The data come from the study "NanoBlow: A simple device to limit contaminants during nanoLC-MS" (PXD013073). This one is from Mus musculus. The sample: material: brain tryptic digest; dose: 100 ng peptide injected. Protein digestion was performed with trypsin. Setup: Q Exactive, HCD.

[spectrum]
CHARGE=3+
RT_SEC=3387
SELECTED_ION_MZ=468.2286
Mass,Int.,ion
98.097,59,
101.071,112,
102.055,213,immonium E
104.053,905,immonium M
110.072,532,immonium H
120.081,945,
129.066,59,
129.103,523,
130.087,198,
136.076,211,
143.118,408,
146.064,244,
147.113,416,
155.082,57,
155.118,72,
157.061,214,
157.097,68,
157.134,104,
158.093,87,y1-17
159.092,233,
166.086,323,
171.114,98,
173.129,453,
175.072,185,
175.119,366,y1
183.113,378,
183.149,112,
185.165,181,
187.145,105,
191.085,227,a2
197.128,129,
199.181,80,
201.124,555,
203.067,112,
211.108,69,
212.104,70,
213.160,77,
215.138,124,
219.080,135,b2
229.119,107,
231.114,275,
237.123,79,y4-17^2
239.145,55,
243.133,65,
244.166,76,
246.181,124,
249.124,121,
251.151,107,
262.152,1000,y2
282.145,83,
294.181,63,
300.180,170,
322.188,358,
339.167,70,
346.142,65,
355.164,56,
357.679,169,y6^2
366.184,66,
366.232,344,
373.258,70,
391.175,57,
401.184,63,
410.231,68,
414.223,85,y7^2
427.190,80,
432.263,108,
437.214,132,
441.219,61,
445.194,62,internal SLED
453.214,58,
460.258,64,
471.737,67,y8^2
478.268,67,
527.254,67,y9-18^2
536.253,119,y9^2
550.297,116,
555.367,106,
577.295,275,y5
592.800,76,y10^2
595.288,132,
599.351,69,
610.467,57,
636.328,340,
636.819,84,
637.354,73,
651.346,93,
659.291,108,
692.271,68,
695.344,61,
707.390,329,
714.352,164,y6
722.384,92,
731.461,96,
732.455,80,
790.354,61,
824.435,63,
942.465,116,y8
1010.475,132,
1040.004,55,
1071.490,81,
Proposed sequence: MSLEDLHSLDSR
Match confidence: 99%
Next best: none close
Mods: none; Chemical formula: C57H95N17O22S; Calculated monoisotopic mass: 1401.6558 Da; Intensity explained: 28%; Backbone bonds with an ion: 8 of 11; From protein: Ubiquitin carboxyl-terminal hydrolase CYLD (Cyld, Q80TQ2); Neutral mass: 1401.664 Da